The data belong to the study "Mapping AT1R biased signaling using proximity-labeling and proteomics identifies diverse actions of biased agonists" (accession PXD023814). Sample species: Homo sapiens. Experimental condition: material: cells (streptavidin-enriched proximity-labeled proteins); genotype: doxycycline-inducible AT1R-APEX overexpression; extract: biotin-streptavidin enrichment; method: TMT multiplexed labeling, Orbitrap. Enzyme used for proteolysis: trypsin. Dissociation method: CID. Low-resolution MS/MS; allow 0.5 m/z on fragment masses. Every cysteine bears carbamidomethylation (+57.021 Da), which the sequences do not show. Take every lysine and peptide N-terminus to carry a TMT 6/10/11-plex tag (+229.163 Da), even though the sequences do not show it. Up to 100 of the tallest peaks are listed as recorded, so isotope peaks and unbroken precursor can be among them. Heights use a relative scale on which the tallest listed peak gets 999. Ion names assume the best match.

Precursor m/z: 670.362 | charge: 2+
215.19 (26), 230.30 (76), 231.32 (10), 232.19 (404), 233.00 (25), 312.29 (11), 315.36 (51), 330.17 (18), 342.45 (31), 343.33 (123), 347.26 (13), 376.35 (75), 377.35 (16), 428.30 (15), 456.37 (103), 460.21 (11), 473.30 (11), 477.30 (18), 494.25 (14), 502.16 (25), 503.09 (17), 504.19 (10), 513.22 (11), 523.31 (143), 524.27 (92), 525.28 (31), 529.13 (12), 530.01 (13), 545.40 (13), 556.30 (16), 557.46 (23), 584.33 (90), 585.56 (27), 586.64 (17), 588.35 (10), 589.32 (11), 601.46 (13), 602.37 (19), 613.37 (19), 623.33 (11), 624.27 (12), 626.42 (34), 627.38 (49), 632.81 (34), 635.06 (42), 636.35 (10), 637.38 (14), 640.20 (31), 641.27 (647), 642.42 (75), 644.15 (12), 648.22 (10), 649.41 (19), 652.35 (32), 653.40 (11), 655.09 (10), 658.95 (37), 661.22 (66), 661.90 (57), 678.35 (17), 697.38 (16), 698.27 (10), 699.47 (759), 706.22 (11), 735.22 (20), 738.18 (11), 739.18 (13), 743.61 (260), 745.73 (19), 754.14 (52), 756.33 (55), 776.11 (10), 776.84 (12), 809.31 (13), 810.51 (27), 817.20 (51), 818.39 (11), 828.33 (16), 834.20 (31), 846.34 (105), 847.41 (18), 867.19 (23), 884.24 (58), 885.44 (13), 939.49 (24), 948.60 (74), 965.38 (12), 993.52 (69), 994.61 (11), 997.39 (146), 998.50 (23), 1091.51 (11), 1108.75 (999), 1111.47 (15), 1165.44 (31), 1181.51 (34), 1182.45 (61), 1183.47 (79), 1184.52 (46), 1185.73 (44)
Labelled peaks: 641.27 y5; 699.47 b4; 1165.44 b8; 456.37 b2-NH3; 810.51 b5-H2O; 948.60 b6-NH3; 642.42 y5 isotope
Plausible peptides:
- ENLLEHEAR 90%
PTMs: only the fixed ones
Elemental formula: C54[13C]4H95N16[15N]O19
Calculated monoisotopic mass: 1338.7095 Da
Cleavages seen: 2 of 8
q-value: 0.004
Protein: Zinc finger and BTB domain-containing protein 48 (ZBTB48, P10074)
Location: 332-340
Protein's organism: Homo sapiens
Order not fixed by the main ion series: E1-L4, E5-A8